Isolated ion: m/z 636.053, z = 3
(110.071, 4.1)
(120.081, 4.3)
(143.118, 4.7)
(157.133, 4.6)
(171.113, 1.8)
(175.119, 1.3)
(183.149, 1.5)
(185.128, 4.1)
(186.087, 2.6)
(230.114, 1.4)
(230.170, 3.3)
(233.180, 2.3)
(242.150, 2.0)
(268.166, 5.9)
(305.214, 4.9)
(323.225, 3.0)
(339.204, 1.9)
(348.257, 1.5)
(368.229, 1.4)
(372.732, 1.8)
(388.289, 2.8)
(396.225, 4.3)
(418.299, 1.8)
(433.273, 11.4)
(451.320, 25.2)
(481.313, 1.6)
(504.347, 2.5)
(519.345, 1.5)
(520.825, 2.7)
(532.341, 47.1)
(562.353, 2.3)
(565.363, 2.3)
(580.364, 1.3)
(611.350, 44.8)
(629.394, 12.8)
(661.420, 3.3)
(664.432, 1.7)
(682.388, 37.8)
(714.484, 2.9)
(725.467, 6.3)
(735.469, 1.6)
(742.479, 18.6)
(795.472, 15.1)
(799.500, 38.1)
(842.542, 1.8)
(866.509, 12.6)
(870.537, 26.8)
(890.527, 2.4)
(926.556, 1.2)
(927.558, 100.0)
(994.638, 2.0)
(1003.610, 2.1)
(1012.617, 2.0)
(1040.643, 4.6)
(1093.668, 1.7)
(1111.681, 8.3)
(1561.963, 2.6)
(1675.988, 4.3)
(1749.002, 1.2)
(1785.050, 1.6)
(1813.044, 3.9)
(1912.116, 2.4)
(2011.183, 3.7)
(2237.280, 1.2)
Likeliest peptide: [TMTpro]-QVPLGAGIALAC[Carbamidomethyl]K[TMTpro] [secure]
PTMs: a TMTpro tag on the N-terminus, carbamidomethylation on C12 and a TMTpro tag on K13 | Chemical formula: C73[13C]14H150N18[15N]4O22S | Theoretical neutral mass: 1905.1367 Da | Bonds covered: 12 of 12 | Measured neutral mass: 1905.137 Da | Order taken from the database: none
Assignments:
451.320,y1
611.350,y2
682.388,y3
795.472,y4
866.509,y5
433.273,b1
532.341,b2
629.394,b3
742.479,b4
799.500,b5
870.537,b6
927.558,b7
1040.643,b8
1111.681,b9
1093.668,b9-18
504.347,a2
714.484,a4
842.542,a6
143.118,int LG-28
157.133,int IA-28
171.113,int LG
185.128,int IA
186.087,int GAG
242.150,int LGA
268.166,int PLG
339.204,int PLGA
396.225,int PLGAG
305.214,whole tag

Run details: The sample derives from Rattus norvegicus. Sample details: material: hippocampus; time: aged (70 weeks old at start); tmt mix: ethanol gavage and water gavage rats; fraction: 5. Enzymatic digestion was performed using trypsin. Spectra were acquired on Q Exactive HF.